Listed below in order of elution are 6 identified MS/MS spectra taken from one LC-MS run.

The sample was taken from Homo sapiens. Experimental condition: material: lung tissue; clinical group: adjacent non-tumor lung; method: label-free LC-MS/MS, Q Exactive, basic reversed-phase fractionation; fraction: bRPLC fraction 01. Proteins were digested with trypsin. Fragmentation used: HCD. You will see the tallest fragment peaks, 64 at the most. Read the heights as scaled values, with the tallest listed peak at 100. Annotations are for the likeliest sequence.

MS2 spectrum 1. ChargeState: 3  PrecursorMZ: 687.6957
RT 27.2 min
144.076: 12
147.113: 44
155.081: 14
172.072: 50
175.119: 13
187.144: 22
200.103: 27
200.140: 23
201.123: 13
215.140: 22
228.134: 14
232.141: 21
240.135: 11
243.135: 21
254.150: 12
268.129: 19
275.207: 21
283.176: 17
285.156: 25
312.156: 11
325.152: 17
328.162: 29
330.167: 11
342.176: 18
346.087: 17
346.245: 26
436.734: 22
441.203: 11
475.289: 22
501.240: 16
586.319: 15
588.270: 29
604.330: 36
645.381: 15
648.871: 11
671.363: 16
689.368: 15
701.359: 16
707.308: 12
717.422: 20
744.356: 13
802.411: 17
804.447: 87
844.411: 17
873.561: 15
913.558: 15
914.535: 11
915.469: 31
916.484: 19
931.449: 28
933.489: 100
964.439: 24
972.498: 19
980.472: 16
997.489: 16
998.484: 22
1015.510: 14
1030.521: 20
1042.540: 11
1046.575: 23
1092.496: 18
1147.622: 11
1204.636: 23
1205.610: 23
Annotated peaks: 147.113 = y(1) +K, 275.207 = y(2) +K, 346.245 = y(3) +A, 475.289 = y(4) +E, 604.330 = y(5) +E, 717.422 = y(6) +L, 804.447 = y(7) +S, 933.489 = y(8) +E, 1046.575 = y(9) +I, 1147.622 = y(10) +T, 1204.636 = y(11) +G, 200.140 = b(3)²⁺ +(+43.01)-KKV, 744.356 = b(6) +DDD, 1015.510 = b(9) +LGT, 586.319 = y(5)-H2O, 283.176 = b(2)-NH3, 997.489 = b(9)-H2O, 998.484 = b(9)-NH3, 187.144 = TI-CO internal, 201.123 = SL internal, 215.140 = TI internal, 243.135 = IE internal, 312.156 = IES-H2O internal, 330.167 = IES internal, 346.087 = DDD internal
Proposed peptides:
- (+43.01)-KKVDDDLGTIESLEEAKK: 0.99

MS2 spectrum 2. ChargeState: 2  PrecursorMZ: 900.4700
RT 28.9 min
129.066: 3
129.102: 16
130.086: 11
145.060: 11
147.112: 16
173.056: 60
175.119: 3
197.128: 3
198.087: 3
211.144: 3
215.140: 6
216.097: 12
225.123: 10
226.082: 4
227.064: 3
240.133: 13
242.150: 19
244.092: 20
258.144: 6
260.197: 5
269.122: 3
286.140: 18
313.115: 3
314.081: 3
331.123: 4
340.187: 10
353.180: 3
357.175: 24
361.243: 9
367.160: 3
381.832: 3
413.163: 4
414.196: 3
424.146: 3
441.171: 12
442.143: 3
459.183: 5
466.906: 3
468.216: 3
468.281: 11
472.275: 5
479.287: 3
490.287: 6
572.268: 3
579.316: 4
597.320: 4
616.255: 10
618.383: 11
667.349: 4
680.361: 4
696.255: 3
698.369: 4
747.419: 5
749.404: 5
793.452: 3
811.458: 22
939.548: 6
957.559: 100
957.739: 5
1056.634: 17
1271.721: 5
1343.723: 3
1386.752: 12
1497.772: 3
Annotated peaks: 147.112 = y(1) +K, 260.197 = y(2) +L, 361.243 = y(3) +T, 490.287 = y(4) +E, 618.383 = y(5) +K, 747.419 = y(6) +E, 957.559 = y(8) +PL, 479.287 = y(8)²⁺, 1056.634 = y(9) +V, 1271.721 = y(11) +SQ, 1386.752 = y(12) +D, 173.056 = b(1) +(+43.01)-E, 286.140 = b(2) +I, 414.196 = b(3) +Q, 616.255 = b(5) +DS, 129.102 = y(1)-H2O, 130.086 = y(1)-NH3, 472.275 = y(4)-H2O, 939.548 = y(8)-H2O, 1497.772 = y(13)-NH3, 749.404 = y(13)-NH3²⁺, 145.060 = a(1), 258.144 = a(2), 197.128 = VP internal, 198.087 = SQ-H2O internal, 211.144 = PL internal, 215.140 = TL internal, 216.097 = SQ internal, 242.150 = IQ internal, 244.092 = QD internal, 313.115 = QDS-H2O internal, 331.123 = QDS internal, 340.187 = PLE internal, 357.175 = IQD internal, 459.183 = QDSQ internal, 468.281 = PLEK internal, 597.320 = PLEKE internal, 698.369 = PLEKET internal
Proposed peptides:
- (+43.01)-EIQDSQVPLEKETLK: 0.99

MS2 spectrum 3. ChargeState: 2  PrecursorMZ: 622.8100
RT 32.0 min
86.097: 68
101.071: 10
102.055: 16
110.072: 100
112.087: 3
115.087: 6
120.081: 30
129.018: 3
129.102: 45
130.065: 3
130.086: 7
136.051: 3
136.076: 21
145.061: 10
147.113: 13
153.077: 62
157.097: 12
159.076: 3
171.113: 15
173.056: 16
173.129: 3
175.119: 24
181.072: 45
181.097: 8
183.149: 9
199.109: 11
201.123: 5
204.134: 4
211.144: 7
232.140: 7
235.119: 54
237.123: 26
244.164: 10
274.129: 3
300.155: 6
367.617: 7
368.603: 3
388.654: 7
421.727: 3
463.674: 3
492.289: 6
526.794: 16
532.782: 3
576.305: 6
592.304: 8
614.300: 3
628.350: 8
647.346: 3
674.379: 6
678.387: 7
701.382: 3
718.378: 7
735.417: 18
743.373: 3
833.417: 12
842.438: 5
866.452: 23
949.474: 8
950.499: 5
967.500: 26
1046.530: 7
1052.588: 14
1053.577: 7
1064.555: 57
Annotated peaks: 175.119 = y(1) +R, 232.140 = y(2) +G, 492.289 = y(4) +FI, 678.387 = y(6) +SV, 735.417 = y(7) +G, 866.452 = y(8) +M, 967.500 = y(9) +T, 1064.555 = y(10) +P, 532.782 = y(10)²⁺, 181.072 = b(1) +(+43.01)-H, 718.378 = y(7)-NH3, 1046.530 = y(10)-H2O, 153.077 = a(1), 614.300 = precursor-NH3²⁺, 145.061 = GS internal, 171.113 = IG internal, 181.097 = PT-H2O internal, 199.109 = PT internal, 86.097 = Imm-L/I, 110.072 = Imm-H, 112.087 = Imm-R-NH3, 120.081 = Imm-F
Proposed peptides:
- (+43.01)-HPTMGSVFIGR: 0.90

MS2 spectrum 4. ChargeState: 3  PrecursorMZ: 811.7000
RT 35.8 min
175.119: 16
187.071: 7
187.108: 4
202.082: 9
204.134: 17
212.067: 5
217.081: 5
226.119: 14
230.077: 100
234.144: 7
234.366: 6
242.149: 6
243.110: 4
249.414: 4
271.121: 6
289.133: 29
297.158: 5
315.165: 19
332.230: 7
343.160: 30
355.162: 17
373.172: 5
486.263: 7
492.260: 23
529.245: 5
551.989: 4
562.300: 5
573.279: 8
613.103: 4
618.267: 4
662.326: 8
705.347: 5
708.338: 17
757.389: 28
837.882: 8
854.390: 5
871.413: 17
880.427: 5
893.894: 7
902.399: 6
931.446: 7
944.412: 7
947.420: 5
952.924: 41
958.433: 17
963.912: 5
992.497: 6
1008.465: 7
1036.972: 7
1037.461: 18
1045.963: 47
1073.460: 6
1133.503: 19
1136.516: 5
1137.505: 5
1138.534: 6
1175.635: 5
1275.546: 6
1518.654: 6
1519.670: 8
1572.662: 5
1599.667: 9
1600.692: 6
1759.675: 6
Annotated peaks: 204.134 = y(2) +GK, 332.230 = y(3) +K, 492.260 = y(4) +C(+57.02), 708.338 = y(6) +SE, 958.433 = y(8) +SY, 1073.460 = y(9) +D, 1518.654 = y(13), 837.882 = y(14)²⁺ +R, 902.399 = y(15)²⁺ +E, 952.924 = y(16)²⁺ +T, 1045.963 = y(17)²⁺ +W, 230.077 = b(2) +(+43.01)-DA, 343.160 = b(3) +I, 529.245 = b(4) +W, 187.108 = y(2)-NH3, 893.894 = y(15)-NH3²⁺, 944.412 = y(16)-NH3²⁺, 1036.972 = y(17)-H2O²⁺, 1037.461 = y(17)-NH3²⁺, 212.067 = b(2)-H2O, 202.082 = a(2), 315.165 = a(3), 217.081 = SE internal, 289.133 = C(+57.02)K internal, 573.279 = WTER internal, 1519.670 = y(13) M+1
Proposed peptides:
- (+43.01)-DAIWTERPFNSDSYSEC(+57.02)KGK: 0.99

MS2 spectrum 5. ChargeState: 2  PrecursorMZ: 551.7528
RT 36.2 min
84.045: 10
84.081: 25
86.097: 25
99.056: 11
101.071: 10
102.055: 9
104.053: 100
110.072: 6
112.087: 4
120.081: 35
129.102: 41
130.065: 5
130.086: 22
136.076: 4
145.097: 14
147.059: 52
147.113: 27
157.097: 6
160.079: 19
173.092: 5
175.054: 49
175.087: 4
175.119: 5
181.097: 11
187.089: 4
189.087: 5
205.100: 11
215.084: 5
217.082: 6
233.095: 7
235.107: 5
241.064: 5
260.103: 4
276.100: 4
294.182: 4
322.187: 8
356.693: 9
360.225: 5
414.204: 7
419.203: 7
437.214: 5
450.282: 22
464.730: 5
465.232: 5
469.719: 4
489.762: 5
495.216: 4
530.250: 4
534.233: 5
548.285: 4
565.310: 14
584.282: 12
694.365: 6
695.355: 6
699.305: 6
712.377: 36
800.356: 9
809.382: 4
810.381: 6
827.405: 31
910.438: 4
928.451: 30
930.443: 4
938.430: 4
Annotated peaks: 147.113 = y(1) +K, 294.182 = y(2) +F, 450.282 = y(3) +R, 565.310 = y(4) +D, 712.377 = y(5) +F, 356.693 = y(5)²⁺, 827.405 = y(6) +D, 414.204 = y(6)²⁺, 928.451 = y(7) +T, 464.730 = y(7)²⁺, 175.054 = b(1) +(+43.01)-M, 276.100 = b(2) +T, 129.102 = y(1)-H2O, 130.086 = y(1)-NH3, 548.285 = y(4)-NH3, 694.365 = y(5)-H2O, 695.355 = y(5)-NH3, 810.381 = y(6)-NH3, 910.438 = y(7)-H2O, 147.059 = a(1), 189.087 = TD-CO internal, 217.082 = TD internal, 419.203 = FDR internal, 534.233 = DFDR internal, 84.081 = Imm-K-NH3, 104.053 = Imm-M, 112.087 = Imm-R-NH3, 120.081 = Imm-F, 465.232 = y(7)²⁺ M+1
Proposed peptides:
- (+43.01)-MTDFDRFK: 0.99

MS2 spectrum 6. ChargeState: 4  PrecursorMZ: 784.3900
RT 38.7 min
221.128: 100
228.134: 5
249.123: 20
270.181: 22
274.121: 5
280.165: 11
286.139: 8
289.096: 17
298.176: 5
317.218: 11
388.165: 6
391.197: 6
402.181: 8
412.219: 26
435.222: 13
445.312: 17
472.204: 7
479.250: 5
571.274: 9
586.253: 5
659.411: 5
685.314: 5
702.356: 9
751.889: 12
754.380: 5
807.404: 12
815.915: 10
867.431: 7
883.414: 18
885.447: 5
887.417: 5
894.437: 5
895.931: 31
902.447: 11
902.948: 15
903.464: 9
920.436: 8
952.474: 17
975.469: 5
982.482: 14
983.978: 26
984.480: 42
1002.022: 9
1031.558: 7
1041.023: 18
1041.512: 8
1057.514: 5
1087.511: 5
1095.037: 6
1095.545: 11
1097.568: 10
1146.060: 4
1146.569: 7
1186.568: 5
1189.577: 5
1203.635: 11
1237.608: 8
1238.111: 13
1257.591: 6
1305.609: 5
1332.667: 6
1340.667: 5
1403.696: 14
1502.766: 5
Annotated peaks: 317.218 = y(3) +AVK, 445.312 = y(4) +K, 659.411 = y(6) +VD, 903.464 = y(8) +ED, 1031.558 = y(9) +K, 1203.635 = y(11) +GD, 1332.667 = y(12) +E, 1403.696 = y(13) +A, 702.356 = y(13)²⁺, 1502.766 = y(14) +V, 751.889 = y(14)²⁺, 815.915 = y(15)²⁺ +Q, 895.931 = y(16)²⁺ +C(+57.02), 952.474 = y(17)²⁺ +I, 1002.022 = y(18)²⁺ +V, 1095.037 = y(20)²⁺ +GE, 1237.608 = y(23)²⁺ +PST, 249.123 = b(2) +TF, 807.404 = y(15)-NH3²⁺, 887.417 = y(16)-NH3²⁺, 1057.514 = y(19)-H2O²⁺, 984.480 = b(10)-H2O, 221.128 = a(2), 228.134 = QV internal, 274.121 = IC(+57.02) internal, 280.165 = PTV-H2O internal, 286.139 = PST internal, 289.096 = C(+57.02)Q internal, 298.176 = PTV internal, 388.165 = C(+57.02)QV internal, 402.181 = IC(+57.02)Q internal, 412.219 = PTVN internal, 472.204 = PSTGE internal, 571.274 = PSTGEV internal, 1095.545 = y(20)²⁺ M+1, 1238.111 = y(23)²⁺ M+1
Proposed peptides:
- TFPTVNPSTGEVIC(+57.02)QVAEGDKEDVDKAVK via the M+1 peak: 0.90